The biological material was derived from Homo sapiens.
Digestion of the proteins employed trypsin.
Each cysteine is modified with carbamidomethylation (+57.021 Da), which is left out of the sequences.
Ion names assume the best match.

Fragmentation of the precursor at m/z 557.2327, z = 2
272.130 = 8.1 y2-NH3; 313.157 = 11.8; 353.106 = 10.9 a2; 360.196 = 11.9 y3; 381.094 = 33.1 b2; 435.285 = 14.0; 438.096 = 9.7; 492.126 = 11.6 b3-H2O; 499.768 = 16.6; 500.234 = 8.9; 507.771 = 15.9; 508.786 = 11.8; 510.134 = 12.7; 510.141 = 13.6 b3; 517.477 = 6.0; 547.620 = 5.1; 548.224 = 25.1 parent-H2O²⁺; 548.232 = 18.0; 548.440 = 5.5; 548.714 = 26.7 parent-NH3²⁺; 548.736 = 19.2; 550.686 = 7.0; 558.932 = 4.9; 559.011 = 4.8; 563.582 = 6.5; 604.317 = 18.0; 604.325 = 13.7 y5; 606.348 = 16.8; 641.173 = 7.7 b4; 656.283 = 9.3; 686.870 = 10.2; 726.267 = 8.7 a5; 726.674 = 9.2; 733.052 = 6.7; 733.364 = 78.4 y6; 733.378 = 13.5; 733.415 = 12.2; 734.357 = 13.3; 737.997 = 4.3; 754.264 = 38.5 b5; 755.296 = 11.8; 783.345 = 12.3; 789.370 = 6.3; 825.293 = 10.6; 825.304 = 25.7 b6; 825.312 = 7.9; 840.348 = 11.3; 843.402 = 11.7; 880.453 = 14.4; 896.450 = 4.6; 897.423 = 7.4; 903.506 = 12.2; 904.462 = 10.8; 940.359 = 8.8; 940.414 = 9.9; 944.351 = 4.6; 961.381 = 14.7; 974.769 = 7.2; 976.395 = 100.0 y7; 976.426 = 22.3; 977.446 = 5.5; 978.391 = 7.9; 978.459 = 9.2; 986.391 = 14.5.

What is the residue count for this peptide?
Residues: 8.

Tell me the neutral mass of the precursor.
Applying (m/z − 1.00728) × 2 yields 1112.451 Da.

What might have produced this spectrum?
* HY[Phospho]EMLANR (99%)

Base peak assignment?
Assignment for m/z 976.395: y7, i.e. the last 7 residues (YEMLANR), charge 1+.

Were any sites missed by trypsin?
No.

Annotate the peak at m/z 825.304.
The signal at m/z 825.304 is annotated b6: the first 6 residues (HYEMLA), charge 1+.

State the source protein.
Protein transport protein Sec23B (SEC23B, Q15437), residues 332 to 339.